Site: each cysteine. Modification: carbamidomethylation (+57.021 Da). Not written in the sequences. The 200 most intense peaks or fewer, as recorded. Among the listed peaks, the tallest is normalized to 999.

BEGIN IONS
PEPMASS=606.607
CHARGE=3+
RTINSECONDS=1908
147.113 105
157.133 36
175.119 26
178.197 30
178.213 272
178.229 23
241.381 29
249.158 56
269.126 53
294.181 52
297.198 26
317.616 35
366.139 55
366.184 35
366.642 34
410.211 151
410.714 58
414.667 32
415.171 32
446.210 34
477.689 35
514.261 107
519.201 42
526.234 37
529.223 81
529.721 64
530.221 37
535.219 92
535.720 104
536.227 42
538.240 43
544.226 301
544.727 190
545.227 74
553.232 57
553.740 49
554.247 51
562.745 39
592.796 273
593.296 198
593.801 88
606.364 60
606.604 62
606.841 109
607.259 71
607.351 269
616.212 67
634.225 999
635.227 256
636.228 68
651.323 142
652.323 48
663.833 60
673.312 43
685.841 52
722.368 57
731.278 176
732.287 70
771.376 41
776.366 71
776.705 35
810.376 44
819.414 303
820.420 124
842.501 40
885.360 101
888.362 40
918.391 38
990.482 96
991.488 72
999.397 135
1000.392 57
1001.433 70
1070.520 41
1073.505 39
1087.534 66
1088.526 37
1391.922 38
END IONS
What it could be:
1. SRDCDPPGNPAHGYFK	high
Formula: C78H112N24O25S; Monoisotopic mass: 1816.7951 Da; Backbone bonds with an ion: 11 of 15; Observed mass: 1816.799 Da; Order taken from the database: S1-C4, G13-Y14
Matched peaks:
147.113 y1
294.181 y2
514.261 y4
651.323 y5
722.368 y6
819.414 y7
410.211 y7++
990.482 y9
1087.534 y10
592.796 y11++
519.201 b4
634.225 b5
317.616 b5++
731.278 b6
366.139 b6++
414.667 b7++
885.360 b8
999.397 b9
616.212 b5-H2O
606.604 parent+++
269.126 internal PGN
673.312 internal PAHGYF
366.642 b6++ isotope
410.714 y7++ isotope
415.171 b7++ isotope
593.296 y11++ isotope
593.801 y11++ 2nd isotope
635.227 b5 isotope
636.228 b5 2nd isotope
652.323 y5 isotope
732.287 b6 isotope
820.420 y7 isotope
991.488 y9 isotope
1000.392 b9 isotope

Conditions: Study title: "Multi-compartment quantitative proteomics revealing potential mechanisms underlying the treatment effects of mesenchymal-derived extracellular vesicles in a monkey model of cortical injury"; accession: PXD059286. Sample from Macaca mulatta. Recorded for this sample: material: depleted plasma; health: cortical injury of primary motor cortex; time: 14 days after injury (before second infusion). Digestion was done with trypsin. Which instrument and fragmentation? Orbitrap Fusion Lumos and HCD.